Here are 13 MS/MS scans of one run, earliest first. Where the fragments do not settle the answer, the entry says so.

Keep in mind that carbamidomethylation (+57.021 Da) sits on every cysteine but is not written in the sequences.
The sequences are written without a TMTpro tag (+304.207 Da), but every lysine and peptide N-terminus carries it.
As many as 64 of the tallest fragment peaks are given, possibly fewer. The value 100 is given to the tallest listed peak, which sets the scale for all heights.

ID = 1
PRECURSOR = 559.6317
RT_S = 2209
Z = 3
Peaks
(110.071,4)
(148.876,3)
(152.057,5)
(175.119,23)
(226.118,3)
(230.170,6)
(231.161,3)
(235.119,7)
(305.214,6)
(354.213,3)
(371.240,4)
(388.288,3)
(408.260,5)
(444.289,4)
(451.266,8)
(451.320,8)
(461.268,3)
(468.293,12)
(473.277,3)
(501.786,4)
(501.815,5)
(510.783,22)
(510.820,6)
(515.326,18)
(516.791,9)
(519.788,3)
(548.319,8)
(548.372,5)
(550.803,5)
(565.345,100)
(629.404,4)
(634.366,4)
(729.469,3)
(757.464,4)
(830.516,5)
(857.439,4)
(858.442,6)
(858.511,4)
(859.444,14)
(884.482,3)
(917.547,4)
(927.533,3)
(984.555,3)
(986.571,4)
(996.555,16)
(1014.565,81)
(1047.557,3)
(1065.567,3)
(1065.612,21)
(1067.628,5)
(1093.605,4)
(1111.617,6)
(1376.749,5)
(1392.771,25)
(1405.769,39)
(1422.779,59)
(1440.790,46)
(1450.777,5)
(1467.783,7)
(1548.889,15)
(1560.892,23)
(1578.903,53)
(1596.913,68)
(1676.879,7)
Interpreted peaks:
175.119 y1 +R
371.240 y3 +PV
468.293 y4 +P
565.345 y5 +P
231.161 b1²⁺ +R
629.404 b3 +AP
757.464 b4 +Q
858.511 b5 +T
473.277 b6²⁺ +S
354.213 y3-NH3
451.266 y4-NH3
548.319 y5-NH3
634.366 y6-H3PO4
1047.557 y10-H3PO4
515.326 b2-NH3
927.533 b6-H2O
1014.565 b7-H3PO4
1111.617 b8-H3PO4
729.469 a4
830.516 a5
1676.879 precursor
305.214 cleaved tag
Candidate sequences:
* RAPQTSS(+79.97)PPPVR: 0.95
Mass error: +0.1 ppm
Residues the ladder does not order: A2-P3, P10-V11

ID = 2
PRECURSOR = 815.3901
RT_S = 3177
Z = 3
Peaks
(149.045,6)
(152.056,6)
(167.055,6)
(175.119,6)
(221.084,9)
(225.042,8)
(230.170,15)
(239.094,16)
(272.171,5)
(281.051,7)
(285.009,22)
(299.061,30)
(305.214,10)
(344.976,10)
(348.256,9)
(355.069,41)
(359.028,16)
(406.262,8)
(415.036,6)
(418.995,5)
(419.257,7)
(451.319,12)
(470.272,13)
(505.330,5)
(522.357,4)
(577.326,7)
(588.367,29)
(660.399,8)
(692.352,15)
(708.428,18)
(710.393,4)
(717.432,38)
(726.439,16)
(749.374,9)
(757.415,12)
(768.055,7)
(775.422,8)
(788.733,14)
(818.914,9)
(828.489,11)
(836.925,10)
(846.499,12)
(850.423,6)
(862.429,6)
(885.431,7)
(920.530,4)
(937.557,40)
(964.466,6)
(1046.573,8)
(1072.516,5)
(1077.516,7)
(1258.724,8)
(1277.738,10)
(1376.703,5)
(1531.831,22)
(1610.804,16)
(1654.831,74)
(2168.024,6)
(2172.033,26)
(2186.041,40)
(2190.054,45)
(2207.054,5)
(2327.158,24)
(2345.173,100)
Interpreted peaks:
175.119 y1 +R
272.171 y2 +P
470.272 y4 +PT
937.557 y8
419.257 b1 +N
577.326 b3 +TG
692.352 b4 +N(+0.98)
749.374 b5 +G
710.393 y6-NH3
920.530 y8-NH3
1654.831 y16-H3PO4
885.431 y17-H3PO4²⁺
964.466 y19-H3PO4²⁺
305.214 cleaved tag
Candidate sequences:
* NTGN(+0.98)GT(+79.97)QSSMGSPLTRPTPR: 0.75

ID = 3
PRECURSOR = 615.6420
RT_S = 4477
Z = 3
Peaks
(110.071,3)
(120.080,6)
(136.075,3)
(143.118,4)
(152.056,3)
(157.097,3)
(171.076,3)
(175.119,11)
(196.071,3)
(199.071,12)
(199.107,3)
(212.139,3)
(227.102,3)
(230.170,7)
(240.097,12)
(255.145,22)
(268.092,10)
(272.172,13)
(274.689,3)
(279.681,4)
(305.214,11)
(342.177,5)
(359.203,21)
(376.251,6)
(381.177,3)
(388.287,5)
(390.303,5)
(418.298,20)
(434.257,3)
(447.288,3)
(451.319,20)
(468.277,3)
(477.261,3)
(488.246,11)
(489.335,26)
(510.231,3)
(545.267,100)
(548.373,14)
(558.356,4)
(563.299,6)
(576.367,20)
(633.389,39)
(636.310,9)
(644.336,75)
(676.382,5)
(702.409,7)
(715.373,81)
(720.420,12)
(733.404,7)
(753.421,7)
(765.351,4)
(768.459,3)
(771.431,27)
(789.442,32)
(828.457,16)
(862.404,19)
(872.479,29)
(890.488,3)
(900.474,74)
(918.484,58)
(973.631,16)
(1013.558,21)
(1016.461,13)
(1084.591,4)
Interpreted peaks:
175.119 y1 +R
272.172 y2 +P
359.203 y3 +S
488.246 y4 +E
545.267 y5 +G
644.336 y6 +V
715.373 y7 +A
828.457 y8 +L
418.298 b1 +L
489.335 b2 +A
576.367 b3 +S
633.389 b4 +G
720.420 b5 +S
1016.461 b7 +S(+79.97)E
255.145 y2-NH3
342.177 y3-NH3
558.356 b3-H2O
702.409 b5-H2O
789.442 b6-H3PO4
918.484 b7-H3PO4
390.303 a1
548.373 a3
157.097 internal-VG
305.214 cleaved tag
Candidate sequences:
* LASGSS(+79.97)ELAVGESPR isolated at M+1: 0.95
Residues the ladder does not order: S6-E7

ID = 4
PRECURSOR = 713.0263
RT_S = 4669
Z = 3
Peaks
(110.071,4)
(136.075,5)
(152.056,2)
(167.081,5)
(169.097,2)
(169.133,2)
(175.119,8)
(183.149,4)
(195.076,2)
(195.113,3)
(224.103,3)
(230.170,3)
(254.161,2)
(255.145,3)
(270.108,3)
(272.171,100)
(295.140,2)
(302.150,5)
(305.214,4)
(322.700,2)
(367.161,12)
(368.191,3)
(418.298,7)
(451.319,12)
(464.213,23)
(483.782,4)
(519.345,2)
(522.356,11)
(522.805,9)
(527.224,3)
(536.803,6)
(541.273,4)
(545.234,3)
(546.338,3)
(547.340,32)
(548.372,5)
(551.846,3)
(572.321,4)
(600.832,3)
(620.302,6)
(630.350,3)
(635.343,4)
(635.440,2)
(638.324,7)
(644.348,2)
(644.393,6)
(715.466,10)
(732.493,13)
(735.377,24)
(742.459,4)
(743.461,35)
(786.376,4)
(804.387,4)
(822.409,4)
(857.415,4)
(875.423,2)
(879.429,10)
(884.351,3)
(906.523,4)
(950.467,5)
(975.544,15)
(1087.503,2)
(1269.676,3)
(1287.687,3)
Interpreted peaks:
451.319 y1 +K
522.356 y2 +A
635.440 y3 +L
732.493 y4 +P
715.466 y4-NH3
620.302 b3-H2O
804.387 b5-H2O
875.423 b6-H2O
305.214 cleaved tag
Candidate sequences:
* DMSPSAET(+79.97)EAPLAK isolated at M+2: 0.45
* DMSPS(+79.97)AETEAPLAK isolated at M+2: 0.30
* DMS(+79.97)PSAETEAPLAK isolated at M+2: 0.20
Same sequence; the site is what is uncertain.

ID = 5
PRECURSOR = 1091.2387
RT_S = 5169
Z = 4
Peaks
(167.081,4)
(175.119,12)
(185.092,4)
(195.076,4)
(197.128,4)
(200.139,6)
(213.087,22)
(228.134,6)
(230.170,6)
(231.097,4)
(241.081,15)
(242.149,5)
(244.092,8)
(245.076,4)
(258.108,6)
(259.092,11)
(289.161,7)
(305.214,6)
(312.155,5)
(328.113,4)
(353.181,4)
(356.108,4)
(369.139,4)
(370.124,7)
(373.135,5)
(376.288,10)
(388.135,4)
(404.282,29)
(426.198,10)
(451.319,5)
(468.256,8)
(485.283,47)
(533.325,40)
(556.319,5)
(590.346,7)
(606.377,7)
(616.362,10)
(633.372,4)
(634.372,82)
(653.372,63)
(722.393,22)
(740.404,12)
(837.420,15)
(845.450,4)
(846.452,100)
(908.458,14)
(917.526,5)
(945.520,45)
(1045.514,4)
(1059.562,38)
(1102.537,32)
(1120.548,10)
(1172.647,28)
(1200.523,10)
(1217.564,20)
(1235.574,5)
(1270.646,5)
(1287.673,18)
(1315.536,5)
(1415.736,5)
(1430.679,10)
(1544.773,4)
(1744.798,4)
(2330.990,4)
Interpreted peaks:
175.119 y1 +R
289.161 y2 +N
485.283 y4 +PV
556.319 y5 +A
653.372 y6 +P
1200.523 y11
1315.536 y12 +N(+0.98)
404.282 b1 +V
533.325 b2 +E
634.372 b3 +T
846.452 b5 +PD
945.520 b6 +V
1059.562 b7 +N
1172.647 b8 +L
1287.673 b9 +D
1415.736 b10 +Q
1544.773 b11 +E
468.256 y4-NH3
722.393 y7-H3PO4
837.420 y8-H3PO4
908.458 y9-H3PO4
1045.514 y10-H3PO4
1102.537 y11-H3PO4
1217.564 y12-H3PO4
1430.679 y15-H3PO4
1744.798 y18-H3PO4
616.362 b3-H2O
1270.646 b9-NH3
376.288 a1
606.377 a3
917.526 a6
185.092 internal-PD-CO
197.128 internal-PV
200.139 internal-NL-CO
213.087 internal-PD
228.134 internal-NL
231.097 internal-ET
241.081 internal-EE-H2O
242.149 internal-IQ
244.092 internal-DQ
245.076 internal-DE
258.108 internal-QE
259.092 internal-EE
312.155 internal-PDV
370.124 internal-EEE-H2O
373.135 internal-DQE
388.135 internal-EEE
426.198 internal-PDVN
305.214 cleaved tag
Candidate sequences:
* VETPDVNLDQEEEIQMETDEGQGGVN(+0.98)GHADS(+79.97)PAPVNR: 0.90
Mass error: +0.4 ppm
Residues the ladder does not order: P4-D5, E12-V25, G27-S31, P34-V35

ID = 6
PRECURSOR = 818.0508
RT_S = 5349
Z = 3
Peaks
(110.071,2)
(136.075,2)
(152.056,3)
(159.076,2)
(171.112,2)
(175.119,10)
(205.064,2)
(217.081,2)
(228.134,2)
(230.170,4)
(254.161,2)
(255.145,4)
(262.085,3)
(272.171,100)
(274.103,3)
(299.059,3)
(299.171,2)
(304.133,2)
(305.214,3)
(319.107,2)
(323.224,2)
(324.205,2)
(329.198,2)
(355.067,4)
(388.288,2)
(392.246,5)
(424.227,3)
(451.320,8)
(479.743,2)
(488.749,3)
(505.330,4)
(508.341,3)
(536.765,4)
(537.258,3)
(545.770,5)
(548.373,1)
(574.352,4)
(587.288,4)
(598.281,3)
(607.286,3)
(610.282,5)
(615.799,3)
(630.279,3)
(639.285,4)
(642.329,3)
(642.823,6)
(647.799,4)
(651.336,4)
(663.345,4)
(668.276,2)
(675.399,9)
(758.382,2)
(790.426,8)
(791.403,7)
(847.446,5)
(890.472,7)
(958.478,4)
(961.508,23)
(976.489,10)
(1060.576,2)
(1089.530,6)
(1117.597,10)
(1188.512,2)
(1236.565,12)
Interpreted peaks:
175.119 y1 +R
272.171 y2 +P
663.345 y5 +YLD
791.403 y6 +Q
890.472 y7 +V
961.508 y8 +A
1060.576 y9 +V
1117.597 y10 +G
392.246 b1 +S
505.330 b2 +L
1188.512 b8
254.161 y2-H2O
255.145 y2-NH3
574.352 b3-H3PO4
675.399 b4-H3PO4
790.426 b5-H3PO4
847.446 b6-H3PO4
976.489 b7-H3PO4
171.112 internal-VA
205.064 internal-M(+15.99)G
217.081 internal-TN(+0.98)
228.134 internal-VQ
262.085 internal-NM(+15.99)
274.103 internal-TN(+0.98)G
299.171 internal-AVQ
304.133 internal-M(+15.99)GV
319.107 internal-NM(+15.99)G
136.075 immonium Y
305.214 cleaved tag
Candidate sequences:
* SLS(+79.97)TN(+0.98)GENM(+15.99)GVAVQYLDPR: 0.90
Mass error: -0.3 ppm
Residues the ladder does not order: S3-N8, Y15-D17

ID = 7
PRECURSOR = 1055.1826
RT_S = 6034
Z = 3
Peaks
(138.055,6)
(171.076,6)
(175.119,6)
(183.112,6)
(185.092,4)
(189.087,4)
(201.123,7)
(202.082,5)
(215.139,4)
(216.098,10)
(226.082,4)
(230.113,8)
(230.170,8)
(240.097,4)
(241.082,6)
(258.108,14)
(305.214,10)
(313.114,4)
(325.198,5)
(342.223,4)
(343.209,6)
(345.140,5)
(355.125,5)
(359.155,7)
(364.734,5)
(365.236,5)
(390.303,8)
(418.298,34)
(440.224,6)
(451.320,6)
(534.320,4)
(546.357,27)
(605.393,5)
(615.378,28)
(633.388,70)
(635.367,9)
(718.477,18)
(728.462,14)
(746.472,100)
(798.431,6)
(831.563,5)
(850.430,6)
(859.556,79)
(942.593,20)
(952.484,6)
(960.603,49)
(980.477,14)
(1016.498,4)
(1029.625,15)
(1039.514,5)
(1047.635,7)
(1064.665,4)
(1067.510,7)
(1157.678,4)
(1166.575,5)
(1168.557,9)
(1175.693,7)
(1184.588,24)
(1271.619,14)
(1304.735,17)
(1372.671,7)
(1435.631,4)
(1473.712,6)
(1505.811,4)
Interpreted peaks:
418.298 b1 +L
546.357 b2 +Q
633.388 b3 +S
746.472 b4 +L
859.556 b5 +L
960.603 b6 +T
1047.635 b7 +S
1175.693 b8 +Q
1304.735 b9 +E
1505.811 b11 +NS
1016.498 y9-H2O
1184.588 y11-H2O
1271.619 y12-H2O
1372.671 y13-H2O
1473.712 y14-H2O
615.378 b3-H2O
728.462 b4-H2O
942.593 b6-H2O
1029.625 b7-H2O
1157.678 b8-H2O
390.303 a1
605.393 a3
718.477 a4
831.563 a5
171.076 internal-TS-H2O
183.112 internal-SL-H2O
185.092 internal-SP
189.087 internal-TS
201.123 internal-SL
202.082 internal-NS
215.139 internal-LT
216.098 internal-QS
230.113 internal-TQ
240.097 internal-QE-H2O
258.108 internal-QE
325.198 internal-PAR
345.140 internal-SQE
359.155 internal-TQE
440.224 internal-PARN(+0.98)
305.214 cleaved tag
Candidate sequences:
* LQSLLTSQENSS(+79.97)TTSPARN(+0.98)SLTQEVS: 0.70
* LQSLLTSQENSS(+79.97)TTSPARNSLTQ(+0.98)EVS: 0.15

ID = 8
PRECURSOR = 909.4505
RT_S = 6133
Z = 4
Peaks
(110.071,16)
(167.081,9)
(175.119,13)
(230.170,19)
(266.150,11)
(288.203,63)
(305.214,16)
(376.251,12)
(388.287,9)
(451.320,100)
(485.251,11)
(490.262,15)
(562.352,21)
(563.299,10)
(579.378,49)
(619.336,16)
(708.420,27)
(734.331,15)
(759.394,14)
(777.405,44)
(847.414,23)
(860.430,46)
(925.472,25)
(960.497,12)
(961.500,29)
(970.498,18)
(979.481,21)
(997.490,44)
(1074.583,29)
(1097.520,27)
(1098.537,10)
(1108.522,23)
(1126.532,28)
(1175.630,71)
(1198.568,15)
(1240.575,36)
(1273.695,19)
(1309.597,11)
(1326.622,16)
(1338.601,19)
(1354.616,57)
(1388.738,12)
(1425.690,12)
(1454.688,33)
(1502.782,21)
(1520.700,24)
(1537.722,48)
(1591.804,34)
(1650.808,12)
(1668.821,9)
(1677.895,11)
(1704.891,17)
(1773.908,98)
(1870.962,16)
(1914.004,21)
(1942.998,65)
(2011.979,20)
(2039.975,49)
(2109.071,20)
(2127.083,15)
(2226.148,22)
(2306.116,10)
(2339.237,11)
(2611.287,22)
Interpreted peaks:
451.320 y1 +K
579.378 y2 +Q
708.420 y3 +E
925.472 y5 +GC
1097.520 y7 +GD
1198.568 y8 +T
376.251 b1 +A
619.336 b3 +QD
777.405 b5 +SA
979.481 b7 +MA
1108.522 b8 +E
1591.804 b12
1704.891 b13 +L
2039.975 b16 +S(+79.97)PA
562.352 y2-NH3
759.394 b5-H2O
1773.908 b14-H3PO4
1870.962 b15-H3PO4
2306.116 b19-NH3
1454.688 b25-H2O²⁺
2011.979 a16
266.150 internal-PAP
305.214 cleaved tag
Candidate sequences:
* AQDSAMAEVVERLS(+79.97)PAPSVLTGDGCEQK isolated at M+1: 0.85
* AQDSAMAEVVERLSPAPS(+79.97)VLTGDGCEQK isolated at M+1: 0.15
Same sequence; the site is what is uncertain.
Residues the ladder does not order: Q2-D3, S4-A5, M6-A7, V9-R12, S14-A16, P17-L20, G22-D23, G24-C25

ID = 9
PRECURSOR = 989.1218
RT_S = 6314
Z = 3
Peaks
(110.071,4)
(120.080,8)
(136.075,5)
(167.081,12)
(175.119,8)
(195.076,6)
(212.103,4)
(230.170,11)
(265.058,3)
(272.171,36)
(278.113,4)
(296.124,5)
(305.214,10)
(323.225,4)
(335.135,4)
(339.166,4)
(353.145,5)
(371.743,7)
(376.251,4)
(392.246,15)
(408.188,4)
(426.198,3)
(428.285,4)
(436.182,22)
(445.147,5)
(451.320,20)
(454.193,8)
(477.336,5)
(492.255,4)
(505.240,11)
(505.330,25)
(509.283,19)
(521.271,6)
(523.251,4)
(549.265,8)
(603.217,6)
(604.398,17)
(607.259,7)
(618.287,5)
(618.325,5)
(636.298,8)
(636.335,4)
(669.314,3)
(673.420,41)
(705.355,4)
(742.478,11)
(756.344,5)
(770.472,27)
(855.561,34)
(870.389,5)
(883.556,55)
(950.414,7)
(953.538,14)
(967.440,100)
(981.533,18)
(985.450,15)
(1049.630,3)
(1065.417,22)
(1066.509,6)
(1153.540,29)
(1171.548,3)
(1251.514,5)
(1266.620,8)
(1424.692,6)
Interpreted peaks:
175.119 y1 +R
272.171 y2 +P
607.259 y5 +PAS(+79.97)
1065.417 y9
1251.514 y11 +SV
392.246 b1 +S
505.330 b2 +L
604.398 b3 +V
981.533 b6 +S(+79.97)PI
509.283 y5-H3PO4
669.314 y6-H3PO4
756.344 y7-H3PO4
870.389 y8-H3PO4
967.440 y9-H3PO4
1066.509 y10-H3PO4
1153.540 y11-H3PO4
1266.620 y12-H3PO4
1424.692 y14-H3PO4
673.420 b4-H3PO4
770.472 b5-H3PO4
883.556 b6-H3PO4
477.336 a2
953.538 a6
212.103 internal-PN
265.058 internal-S(+79.97)P
305.214 cleaved tag
Candidate sequences:
* SLVS(+79.97)PIPS(+79.97)PTGTISVPNSCPAS(+79.97)PR: 0.90
* SLVS(+79.97)PIPSPT(+79.97)GTISVPNSCPAS(+79.97)PR: 0.10
Same sequence; the site is what is uncertain.
Mass error: +0.2 ppm
Residues the ladder does not order: S4-I6, P7-I13, S14-V15, P16-C19, P20-S22

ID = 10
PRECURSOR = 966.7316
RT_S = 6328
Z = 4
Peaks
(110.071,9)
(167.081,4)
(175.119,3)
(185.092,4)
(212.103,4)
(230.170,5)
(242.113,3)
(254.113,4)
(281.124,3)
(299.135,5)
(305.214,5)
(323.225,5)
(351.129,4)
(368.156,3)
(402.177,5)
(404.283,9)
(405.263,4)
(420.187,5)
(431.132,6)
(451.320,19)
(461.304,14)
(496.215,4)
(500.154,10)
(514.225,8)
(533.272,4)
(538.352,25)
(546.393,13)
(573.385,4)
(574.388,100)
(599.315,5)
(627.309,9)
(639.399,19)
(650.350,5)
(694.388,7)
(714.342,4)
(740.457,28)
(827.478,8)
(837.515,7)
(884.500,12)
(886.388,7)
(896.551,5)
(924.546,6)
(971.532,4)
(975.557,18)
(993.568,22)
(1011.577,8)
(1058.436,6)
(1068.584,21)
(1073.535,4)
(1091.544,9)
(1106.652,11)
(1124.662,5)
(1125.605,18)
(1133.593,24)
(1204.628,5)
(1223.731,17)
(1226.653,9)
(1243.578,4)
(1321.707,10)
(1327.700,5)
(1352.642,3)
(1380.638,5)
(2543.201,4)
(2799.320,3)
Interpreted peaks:
451.320 y1 +K
538.352 y2 +S
639.399 y3 +T
827.478 y5 +ST
884.500 y6 +G
971.532 y7 +S
1068.584 y8 +P
1125.605 y9 +G
1226.653 y10 +T
1327.700 y11 +T
404.283 b1 +V
461.304 b2 +G
574.388 b3 +L
1321.707 b10
837.515 b6-H3PO4
924.546 b7-H3PO4
1011.577 b8-H3PO4
1091.544 b8-H2O
1124.662 b9-H3PO4
1204.628 b9-H2O
1223.731 b10-H3PO4
546.393 a3
167.081 internal-PS-H2O
185.092 internal-PS
212.103 internal-PGG
242.113 internal-GPS
299.135 internal-PGGS
514.225 internal-PGGSSQ
305.214 cleaved tag
Candidate sequences:
* VGLPS(+79.97)PSSLVPGGSSQLSGN(+0.98)GNSATTGPSGSTTSK isolated at M+1: 0.70
* VGLPS(+79.97)PSSLVPGGSSQLSGNGN(+0.98)SATTGPSGSTTSK isolated at M+1: 0.15

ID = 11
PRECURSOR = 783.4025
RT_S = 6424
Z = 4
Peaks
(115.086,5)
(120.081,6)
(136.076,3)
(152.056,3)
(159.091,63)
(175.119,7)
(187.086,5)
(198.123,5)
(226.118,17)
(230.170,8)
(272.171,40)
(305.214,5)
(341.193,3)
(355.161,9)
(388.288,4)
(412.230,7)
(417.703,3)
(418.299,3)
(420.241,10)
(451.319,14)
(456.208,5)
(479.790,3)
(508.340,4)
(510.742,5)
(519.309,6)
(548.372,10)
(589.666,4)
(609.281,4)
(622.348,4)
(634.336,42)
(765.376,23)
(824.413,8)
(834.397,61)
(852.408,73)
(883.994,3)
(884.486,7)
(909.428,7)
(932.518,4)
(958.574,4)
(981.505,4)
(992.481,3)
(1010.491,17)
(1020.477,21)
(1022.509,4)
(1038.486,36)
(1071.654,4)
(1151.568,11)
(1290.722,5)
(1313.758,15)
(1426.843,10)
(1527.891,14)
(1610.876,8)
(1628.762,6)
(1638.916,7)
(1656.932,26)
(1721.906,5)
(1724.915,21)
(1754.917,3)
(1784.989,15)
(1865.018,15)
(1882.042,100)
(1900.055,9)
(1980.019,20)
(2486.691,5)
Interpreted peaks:
175.119 y1 +R
272.171 y2 +P
1754.917 y12
1980.019 y14 +PQ
420.241 b1 +D
519.309 b2 +V
634.336 b3 +D
765.376 b4 +M
852.408 b5 +S
1038.486 b6 +W
1151.568 b7 +I
341.193 y3-H3PO4
412.230 y4-H3PO4
958.574 y6-H3PO4
479.790 y6-H3PO4²⁺
1071.654 y7-H3PO4
1313.758 y9-H3PO4
1426.843 y10-H3PO4
1527.891 y11-H3PO4
1656.932 y12-H3PO4
1784.989 y13-H3PO4
1882.042 y14-H3PO4
981.505 y14-H2O²⁺
834.397 b5-H2O
1020.477 b6-H2O
824.413 a5
1010.491 a6
198.123 internal-PQ-CO
226.118 internal-PQ
355.161 internal-PQE
456.208 internal-PQET
159.091 immonium W
305.214 cleaved tag
Candidate sequences:
* DVDMSWIPQETLNQINKAS(+79.97)PR: 0.99
Mass error: -0.2 ppm
Residues the ladder does not order: P8-Q9, E10-S19

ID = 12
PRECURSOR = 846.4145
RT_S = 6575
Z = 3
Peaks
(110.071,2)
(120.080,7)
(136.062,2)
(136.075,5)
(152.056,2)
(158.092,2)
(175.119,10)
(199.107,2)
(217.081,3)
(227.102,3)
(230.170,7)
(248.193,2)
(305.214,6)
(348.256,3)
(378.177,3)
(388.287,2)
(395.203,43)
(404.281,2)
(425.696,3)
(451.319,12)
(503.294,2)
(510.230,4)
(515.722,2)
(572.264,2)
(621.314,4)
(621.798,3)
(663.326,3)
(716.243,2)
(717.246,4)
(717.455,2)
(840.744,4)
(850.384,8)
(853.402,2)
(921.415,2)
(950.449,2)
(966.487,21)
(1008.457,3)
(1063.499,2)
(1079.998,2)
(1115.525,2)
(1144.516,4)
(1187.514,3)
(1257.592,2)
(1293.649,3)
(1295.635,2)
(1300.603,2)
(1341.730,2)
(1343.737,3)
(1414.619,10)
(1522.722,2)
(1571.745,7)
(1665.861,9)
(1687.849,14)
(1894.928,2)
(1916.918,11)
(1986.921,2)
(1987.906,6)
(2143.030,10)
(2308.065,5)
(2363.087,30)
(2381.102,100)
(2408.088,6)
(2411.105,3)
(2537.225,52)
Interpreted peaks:
175.119 y1 +R
395.203 y3 +YG
510.230 y4 +D
853.402 y7 +TLE
966.487 y8 +L
1687.849 y15
1916.918 y17 +ND
621.314 b4
850.384 b6 +ND
921.415 b7 +A
1008.457 b8 +S
1571.745 b13
2143.030 b18
158.092 y1-NH3
378.177 y3-NH3
1187.514 y10-NH3
1300.603 y11-NH3
950.449 y17-NH3²⁺
1079.998 y20-NH3²⁺
840.744 precursor-NH3³⁺
2537.225 precursor
136.075 immonium Y
305.214 cleaved tag
Candidate sequences:
* GGSDNDASLVITDLTLEDYGR, carrying a sodium ion in place of a proton (+21.982 Da) at an undetermined site: 0.40

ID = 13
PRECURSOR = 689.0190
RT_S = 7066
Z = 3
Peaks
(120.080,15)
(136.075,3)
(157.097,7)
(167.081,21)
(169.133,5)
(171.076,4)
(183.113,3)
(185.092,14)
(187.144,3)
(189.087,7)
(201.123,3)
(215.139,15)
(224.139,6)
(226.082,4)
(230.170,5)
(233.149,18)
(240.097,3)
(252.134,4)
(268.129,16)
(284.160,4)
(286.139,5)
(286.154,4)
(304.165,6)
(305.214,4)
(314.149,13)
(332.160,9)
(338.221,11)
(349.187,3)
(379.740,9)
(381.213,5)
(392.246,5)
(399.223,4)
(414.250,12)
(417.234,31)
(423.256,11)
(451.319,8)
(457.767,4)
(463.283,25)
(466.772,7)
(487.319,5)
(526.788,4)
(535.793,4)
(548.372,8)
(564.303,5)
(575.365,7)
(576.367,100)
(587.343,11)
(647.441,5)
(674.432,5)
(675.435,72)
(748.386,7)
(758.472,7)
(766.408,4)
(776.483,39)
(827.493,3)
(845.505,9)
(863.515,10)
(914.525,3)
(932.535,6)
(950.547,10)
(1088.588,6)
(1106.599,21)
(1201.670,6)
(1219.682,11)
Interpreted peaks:
233.149 y2 +TL
417.234 y4 +PS
564.303 y5 +F
748.386 y7 +PS
392.246 b1 +S
463.283 b2 +A
576.367 b3 +L
675.435 b4 +V
776.483 b5 +T
863.515 b6 +S
950.547 b7 +S
215.139 y2-H2O
399.223 y4-H2O
758.472 b5-H2O
845.505 b6-H2O
932.535 b7-H2O
1106.599 b9-H3PO4
1219.682 b10-H3PO4
548.372 a3
647.441 a4
157.097 internal-PS-CO
167.081 internal-PS-H2O
171.076 internal-TS-H2O
183.113 internal-VT-H2O
185.092 internal-PS
189.087 internal-TS
201.123 internal-VT
268.129 internal-PST-H2O
286.139 internal-PST
314.149 internal-PSF-H2O
332.160 internal-PSF
120.080 immonium F
305.214 cleaved tag
Candidate sequences:
* SALVTSSSS(+79.97)LPSFPSTL: 0.40
* SALVTSSS(+79.97)SLPSFPSTL: 0.35
* SALVTSS(+79.97)SSLPSFPSTL: 0.15
Same sequence; the site is what is uncertain.

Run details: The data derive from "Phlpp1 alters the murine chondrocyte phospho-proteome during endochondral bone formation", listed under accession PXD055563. Organism(s): Mus musculus. Conditions of this sample: material: chondrocytes; extract: phosphopeptide enriched (Fe-NTA); fraction: 03. Cleavage enzyme: trypsin. Mass spectrometer used: Orbitrap Fusion Lumos.